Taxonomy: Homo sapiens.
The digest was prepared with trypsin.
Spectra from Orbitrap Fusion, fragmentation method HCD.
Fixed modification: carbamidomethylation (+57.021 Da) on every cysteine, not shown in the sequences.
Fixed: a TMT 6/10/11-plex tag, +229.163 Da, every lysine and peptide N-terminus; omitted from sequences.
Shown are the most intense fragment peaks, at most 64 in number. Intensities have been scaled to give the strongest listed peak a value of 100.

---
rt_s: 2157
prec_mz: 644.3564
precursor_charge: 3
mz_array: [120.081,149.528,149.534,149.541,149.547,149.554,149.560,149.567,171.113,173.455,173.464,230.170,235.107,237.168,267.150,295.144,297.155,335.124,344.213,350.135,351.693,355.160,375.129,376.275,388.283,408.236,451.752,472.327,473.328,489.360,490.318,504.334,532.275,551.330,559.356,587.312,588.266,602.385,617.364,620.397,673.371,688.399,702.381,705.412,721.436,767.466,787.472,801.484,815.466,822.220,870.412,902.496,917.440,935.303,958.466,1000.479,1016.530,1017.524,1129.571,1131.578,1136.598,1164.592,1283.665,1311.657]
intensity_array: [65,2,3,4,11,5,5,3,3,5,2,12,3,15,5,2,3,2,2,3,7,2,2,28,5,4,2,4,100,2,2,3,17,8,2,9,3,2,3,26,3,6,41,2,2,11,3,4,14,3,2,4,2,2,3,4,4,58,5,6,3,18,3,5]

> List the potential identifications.
NGMIGLSDFFFPK
Probability: 0.99
Alternatives: none found

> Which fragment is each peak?
120.081: imm. F | 171.113: internal-IG | 230.170: whole tag | 237.168: y2^2 | 267.150: internal-FF-CO | 295.144: internal-FF | 344.213: b1 | 350.135: internal-SDF | 376.275: y1 | 473.328: y2 | 532.275: b3 | 602.385: y3-H2O | 620.397: y3 | 702.381: b5 | 767.466: y4 | 787.472: a6 | 815.466: b6 | 902.496: b7 | 1017.524: b8 | 1136.598: a9 | 1164.592: b9 | 1283.665: a10 | 1311.657: b10
Probably mixed in: GLGTDEDTLIEILASR, 3+, precursor 644.69. Ions: 559.356: y5 | 673.371: b5 | 688.399: y6 | 801.484: y7 | 917.440: b7 | 1131.578: b9